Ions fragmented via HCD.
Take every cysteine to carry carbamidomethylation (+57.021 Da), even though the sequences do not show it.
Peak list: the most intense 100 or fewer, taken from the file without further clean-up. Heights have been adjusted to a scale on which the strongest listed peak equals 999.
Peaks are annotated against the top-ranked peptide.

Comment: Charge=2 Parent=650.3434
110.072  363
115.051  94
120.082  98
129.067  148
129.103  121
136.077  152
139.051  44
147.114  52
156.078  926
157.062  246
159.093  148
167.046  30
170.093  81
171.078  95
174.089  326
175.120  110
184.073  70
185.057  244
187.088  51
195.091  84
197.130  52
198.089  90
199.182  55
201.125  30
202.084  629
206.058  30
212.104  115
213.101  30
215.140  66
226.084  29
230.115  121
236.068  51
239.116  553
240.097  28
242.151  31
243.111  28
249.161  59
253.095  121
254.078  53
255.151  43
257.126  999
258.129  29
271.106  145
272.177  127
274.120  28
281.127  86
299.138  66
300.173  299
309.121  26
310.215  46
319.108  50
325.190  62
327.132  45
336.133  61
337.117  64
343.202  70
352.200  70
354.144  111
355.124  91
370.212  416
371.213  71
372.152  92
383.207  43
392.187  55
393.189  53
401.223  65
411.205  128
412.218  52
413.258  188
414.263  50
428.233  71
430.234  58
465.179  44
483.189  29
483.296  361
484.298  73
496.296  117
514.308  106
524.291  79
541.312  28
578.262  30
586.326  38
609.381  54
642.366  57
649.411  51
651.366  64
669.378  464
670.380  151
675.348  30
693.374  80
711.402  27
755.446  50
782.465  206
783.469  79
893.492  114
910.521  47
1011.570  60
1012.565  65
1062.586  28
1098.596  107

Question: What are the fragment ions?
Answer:
y1 156.078
y2 257.126
y3 370.212
y4 483.296
y5 669.378
y6 782.465
y7 910.521
y8 1011.570
y9 1098.596
b2 202.084
y2-18 239.116
y3-18 352.200
y7-17 893.492
b2-18 184.073
b2-17 185.057
b3-18 271.106
b4-18 372.152
a2 174.089
internal IT-18 197.130
internal TQ-18 212.104
internal IT 215.140
internal TQ 230.115
internal QL 242.151
internal LW-28 272.177
internal LW 300.173
internal TQL-18 325.190
internal TQL 343.202
internal LWL 413.258
internal QLW 428.233
internal STQL 430.234
internal WLIT 514.308
imm(H) 110.072
imm(W) 159.093
y2 13C 258.129
y3 13C 371.213
internal LWL 13C 414.263
y4 13C 484.298
y5 13C 670.380
y6 13C 783.469
y8 13C 1012.565

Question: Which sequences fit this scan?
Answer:
1. NSSTQLWLITH (0.99)

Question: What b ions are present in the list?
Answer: b2.

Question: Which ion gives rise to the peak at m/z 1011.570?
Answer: At m/z 1011.570 the ion is y8, which denotes the last 8 residues (TQLWLITH), charge 1+.

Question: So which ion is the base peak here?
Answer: What appears at m/z 257.126 is y2, namely the last 2 residues (TH), charge 1+.

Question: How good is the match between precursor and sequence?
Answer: The expected m/z is 650.3382, making the error +8.0 ppm.